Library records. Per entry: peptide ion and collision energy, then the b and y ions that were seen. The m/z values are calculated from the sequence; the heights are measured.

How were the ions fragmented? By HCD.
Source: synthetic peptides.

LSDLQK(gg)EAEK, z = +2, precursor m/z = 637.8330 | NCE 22
147.113 32 y1
201.123 24 b2
276.155 23 y2
316.150 49 b3
347.193 25 y3
429.234 19 b4
476.235 28 y4
480.261 16 y7++
537.775 67 y8++
557.293 22 b5
581.291 100 y9++
718.373 68 y5
799.431 18 b6
846.432 67 y6
928.473 14 b7
959.516 22 y7
1074.543 54 y8
1128.553 34 b9
1161.575 32 y9

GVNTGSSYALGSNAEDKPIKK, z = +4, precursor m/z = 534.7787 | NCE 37
136.074 89 imm(Y)
147.113 31 y1
157.097 29 b2
271.140 5 b3
275.208 22 y2
372.188 3 b4
464.777 8 y8++
485.345 45 y4
521.798 11 y9++
565.314 19 y10++
593.825 100 y11++
613.440 33 y5
650.367 46 y12++
685.886 28 y13++
728.466 19 y6
767.417 4 y14++
837.374 3 b9
857.509 18 y7
882.960 3 y17++
928.546 20 y8
1042.589 12 y9
1186.643 24 y11
1299.727 3 y12

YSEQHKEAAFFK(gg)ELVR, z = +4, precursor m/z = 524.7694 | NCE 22
175.119 19 y1
251.103 12 b2
274.187 23 y2
379.730 18 y5++
387.271 45 y3
453.264 14 y6++
484.605 5 y11+++
516.314 96 y4
522.741 11 b9++
527.588 76 b12+++
570.602 21 b13+++
596.275 26 b10++
608.297 14 b14+++
615.992 39 y14+++
641.320 11 b15+++
645.002 100 y15+++
662.356 17 y10++
669.809 33 b11++
758.452 13 y5
855.400 5 b13++

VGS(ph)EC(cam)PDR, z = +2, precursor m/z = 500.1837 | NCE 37
157.097 12 b2
175.119 53 y1
274.118 7 y4++
387.199 100 y3
547.229 76 y4
676.272 20 y5

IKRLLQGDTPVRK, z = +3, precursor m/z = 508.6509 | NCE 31
147.113 24 y1
242.186 5 b2
250.171 43 y4++
256.189 1 b4++
300.695 43 y5++
303.214 3 y2
312.731 10 b5++
358.208 4 y6++
376.761 16 b6++
386.719 10 y7++
398.287 6 b3
402.282 10 y3
405.271 9 b7++
450.749 9 y8++
462.785 61 b8++
499.335 100 y4
507.291 1 y9++
511.371 14 b4
513.309 35 b9++
600.383 61 y5
611.369 1 b11++
624.456 20 b5
641.883 56 y11++
689.420 8 b12++
705.931 70 y12++
715.410 19 y6
752.514 10 b6
772.431 63 y7
809.536 6 b7
900.490 8 y8
924.562 23 b8
1025.610 5 b9